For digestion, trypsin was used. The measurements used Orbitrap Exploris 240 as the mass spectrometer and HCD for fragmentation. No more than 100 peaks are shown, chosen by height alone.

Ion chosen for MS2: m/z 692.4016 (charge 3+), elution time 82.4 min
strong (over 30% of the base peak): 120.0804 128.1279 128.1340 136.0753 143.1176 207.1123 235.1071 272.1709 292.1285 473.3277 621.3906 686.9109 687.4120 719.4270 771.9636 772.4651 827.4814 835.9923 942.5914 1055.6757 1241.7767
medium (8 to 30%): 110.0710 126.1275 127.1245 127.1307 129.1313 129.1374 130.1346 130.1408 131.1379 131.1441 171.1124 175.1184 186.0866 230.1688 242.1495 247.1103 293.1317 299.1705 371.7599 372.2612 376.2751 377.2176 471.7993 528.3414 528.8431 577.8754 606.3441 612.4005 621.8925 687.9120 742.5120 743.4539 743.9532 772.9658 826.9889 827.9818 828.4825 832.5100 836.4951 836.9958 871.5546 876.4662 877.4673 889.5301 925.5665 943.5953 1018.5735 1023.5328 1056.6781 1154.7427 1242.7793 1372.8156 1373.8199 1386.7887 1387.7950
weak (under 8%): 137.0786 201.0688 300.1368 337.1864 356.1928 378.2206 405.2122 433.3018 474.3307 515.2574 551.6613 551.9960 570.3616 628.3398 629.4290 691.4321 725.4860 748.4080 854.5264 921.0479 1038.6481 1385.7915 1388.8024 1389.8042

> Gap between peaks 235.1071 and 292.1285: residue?
Peak-to-peak difference 57.0214; matches glycine (G), residue mass 57.0215.

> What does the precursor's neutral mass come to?
That works out to 2074.183 Da: (m/z − 1.00728) × 3.

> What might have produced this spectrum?
YAGLQGLMSVLAEIRPK[TMT6plex]
P(correct): 99%
Lower-ranked matches: none close

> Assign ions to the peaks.
y1 (376.2751) | y2 (473.3277) | y3 (629.4290) | y4 (742.5120) | y4++ (371.7599) | y5 (871.5546) | y6 (942.5914) | y6++ (471.7993) | y7 (1055.6757) | y7++ (528.3414) | y8 (1154.7427) | y8++ (577.8754) | y9 (1241.7767) | y9++ (621.3906) | y10 (1372.8156) | y10++ (686.9109) | y11++ (743.4539) | y12++ (771.9636) | y13++ (835.9923) | y15++ (921.0479) | b2 (235.1071) | b3 (292.1285) | b4 (405.2122) | y3-NH3 (612.4005) | y4-NH3 (725.4860) | y5-NH3 (854.5264) | y6-NH3 (925.5665) | y7-NH3 (1038.6481) | y13-H2O++ (826.9889) | y13-NH3++ (827.4814) | b5-H2O (515.2574) | a2 (207.1123) | a4 (377.2176) | int(GL-CO) (143.1176) | int(GL) (171.1124) | int(QG) (186.0866) | int(LQ) (242.1495) | int(GLQ) (299.1705) | int(GLQG) (356.1928) | imm. Y (136.0753) | intact tag (230.1688) | reporter ion (126.1275) | reporter ion (127.1245) | reporter ion (127.1307) | reporter ion (128.1279) | reporter ion (128.1340) | reporter ion (129.1313) | reporter ion (129.1374) | reporter ion (130.1346) | reporter ion (130.1408) | reporter ion (131.1379) | reporter ion (131.1441) | imm. Y isotope (137.0786) | b3 isotope (293.1317) | y4++ isotope (372.2612) | a4 isotope (378.2206) | y2 isotope (474.3307) | y7++ isotope (528.8431) | y9++ isotope (621.8925) | y10++ isotope (687.4120) | y10++ 2nd isotope (687.9120) | y11++ isotope (743.9532) | y12++ isotope (772.4651) | y12++ 2nd isotope (772.9658) | y13-NH3++ isotope (827.9818) | y13-NH3++ 2nd isotope (828.4825) | y13++ isotope (836.4951) | y13++ 2nd isotope (836.9958) | y6 isotope (943.5953) | y7 isotope (1056.6781) | y9 isotope (1242.7793) | y10 isotope (1373.8199)

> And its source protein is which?
Glycogen debranching enzyme (Agl, F8VPN4), residues 933 to 949.

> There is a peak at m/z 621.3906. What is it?
The signal at m/z 621.3906 corresponds to y9++, namely the last 9 residues (SVLAEIRPK), charge 2+.